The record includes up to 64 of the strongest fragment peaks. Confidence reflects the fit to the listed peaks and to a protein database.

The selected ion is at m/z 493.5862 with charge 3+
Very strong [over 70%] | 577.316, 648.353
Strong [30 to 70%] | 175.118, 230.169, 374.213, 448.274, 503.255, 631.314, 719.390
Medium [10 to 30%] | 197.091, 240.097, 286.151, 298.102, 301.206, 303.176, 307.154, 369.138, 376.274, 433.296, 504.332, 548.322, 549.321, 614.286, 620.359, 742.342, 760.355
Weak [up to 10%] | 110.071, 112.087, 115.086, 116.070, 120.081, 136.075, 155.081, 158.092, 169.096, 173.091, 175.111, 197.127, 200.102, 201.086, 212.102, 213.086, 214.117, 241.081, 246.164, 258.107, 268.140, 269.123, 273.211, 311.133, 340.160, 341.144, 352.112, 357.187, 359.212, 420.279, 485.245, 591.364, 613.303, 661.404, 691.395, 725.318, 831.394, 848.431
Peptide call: (tmt)-AFEAAEQEAQR
Match confidence: 99%
Mods: a TMT 6/10/11-plex tag on the N-terminus; Theoretical neutral mass: 1477.7364 Da; Matched intensity: 78%; Bond coverage: 10 of 10; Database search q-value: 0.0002; Protein match: Flagellar associated protein (CHLRE_05g238280v5, A0A2K3DSZ7); Location: 52-62; Species: Chlamydomonas reinhardtii
What each peak is:
- 112.087: imm. R-NH3
- 120.081: imm. F
- 158.092: y1-NH3
- 173.091: EA-CO internal
- 175.118: y1
- 200.102: AQ internal
- 201.086: EA internal
- 230.169: whole tag
- 240.097: EQ-H2O internal
- 258.107: EQ internal
- 273.211: a1
- 286.151: y2-NH3
- 301.206: b1
- 303.176: y2
- 307.154: y5-H2O++
- 357.187: y3-NH3
- 374.213: y3
- 420.279: a2
- 448.274: b2
- 485.245: y4-H2O
- 503.255: y4
- 549.321: a3
- 577.316: b3
- 613.303: y5-H2O
- 614.286: y5-NH3
- 620.359: a4
- 631.314: y5
- 648.353: b4
- 691.395: a5
- 719.390: b5
- 742.342: y6-H2O
- 760.355: y6
- 831.394: y7
- 848.431: b6

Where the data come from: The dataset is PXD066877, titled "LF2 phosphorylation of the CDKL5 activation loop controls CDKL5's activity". This one is from Chlamydomonas reinhardtii. Recorded for this sample: method: TMT 6-plex, Q Exactive Plus. The proteins had been digested by trypsin. Ion dissociation was performed by HCD.